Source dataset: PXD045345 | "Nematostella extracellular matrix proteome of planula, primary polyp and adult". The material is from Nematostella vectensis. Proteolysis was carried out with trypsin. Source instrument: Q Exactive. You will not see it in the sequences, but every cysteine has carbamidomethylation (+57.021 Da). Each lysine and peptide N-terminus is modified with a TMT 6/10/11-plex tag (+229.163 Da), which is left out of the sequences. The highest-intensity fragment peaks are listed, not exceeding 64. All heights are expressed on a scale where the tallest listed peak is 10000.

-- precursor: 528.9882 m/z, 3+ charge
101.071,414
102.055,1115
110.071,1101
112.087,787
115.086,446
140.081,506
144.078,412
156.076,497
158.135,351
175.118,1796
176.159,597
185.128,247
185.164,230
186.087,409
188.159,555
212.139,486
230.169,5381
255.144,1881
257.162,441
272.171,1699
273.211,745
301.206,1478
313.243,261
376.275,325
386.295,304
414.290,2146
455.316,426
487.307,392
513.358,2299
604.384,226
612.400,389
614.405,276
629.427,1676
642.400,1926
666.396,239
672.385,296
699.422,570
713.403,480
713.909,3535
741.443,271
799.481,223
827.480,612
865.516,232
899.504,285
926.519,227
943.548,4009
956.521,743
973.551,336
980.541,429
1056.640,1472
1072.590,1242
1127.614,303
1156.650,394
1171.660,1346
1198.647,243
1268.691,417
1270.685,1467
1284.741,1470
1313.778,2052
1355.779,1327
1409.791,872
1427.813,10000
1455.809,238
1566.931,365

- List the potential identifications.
  ALVEGQEKPR, probability 0.99

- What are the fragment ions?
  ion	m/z
whole tag	230.169
y6	943.548
b3	513.358
b2	414.290
b8	1313.778
b4	642.400
y2-NH3	255.144
y1	175.118
y2	272.171
y3	629.427
b1	301.206
y9	1284.741
y8	1171.660
y7	1072.590
immonium E	102.055
immonium R-NH3	112.087
a1	273.211
b7	956.521
b6	827.480
b5	699.422
internal KP	455.316
immonium Q	101.071
internal GQ	186.087
internal EK	487.307
y3-NH3	612.400
a2	386.295
internal GQEK	672.385
a4	614.405
y4-NH3	741.443
y6-NH3	926.519
a6	799.481

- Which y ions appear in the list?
  y1, y2, y3, y6, y7, y8 and y9.

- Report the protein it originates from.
  Uncharacterized protein (NEMVEDRAFT_v1g174086, A7STA4), residues 235 to 244.